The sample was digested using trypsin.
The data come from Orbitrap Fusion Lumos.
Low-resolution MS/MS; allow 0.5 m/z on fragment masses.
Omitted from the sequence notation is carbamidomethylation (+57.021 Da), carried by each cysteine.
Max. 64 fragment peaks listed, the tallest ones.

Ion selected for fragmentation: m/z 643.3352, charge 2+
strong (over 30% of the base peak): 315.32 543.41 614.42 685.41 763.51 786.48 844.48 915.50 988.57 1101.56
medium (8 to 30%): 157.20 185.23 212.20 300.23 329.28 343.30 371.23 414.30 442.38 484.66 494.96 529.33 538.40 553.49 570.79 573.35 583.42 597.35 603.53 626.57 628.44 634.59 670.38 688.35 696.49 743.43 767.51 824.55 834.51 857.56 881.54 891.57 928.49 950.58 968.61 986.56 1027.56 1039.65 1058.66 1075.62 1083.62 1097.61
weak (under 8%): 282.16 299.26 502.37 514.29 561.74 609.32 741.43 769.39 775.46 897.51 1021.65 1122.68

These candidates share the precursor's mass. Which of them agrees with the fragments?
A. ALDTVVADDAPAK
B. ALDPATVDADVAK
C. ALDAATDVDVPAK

Answer: C

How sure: very strong
Annotation:
157.20: a_2
185.23: b_2
282.16: b_3-H2O
300.23: b_3
315.32: y_3
343.30: a_4
371.23: b_4
414.30: y_4 or a_5
442.38: b_5
529.33: y_5
543.41: b_6
628.44: y_6
634.59: precursor-H2O(2+)
743.43: y_7
844.48: y_8
897.51: y_9-H2O
915.50: y_9
986.56: y_10
1083.62: y_11-H2O
1101.56: y_11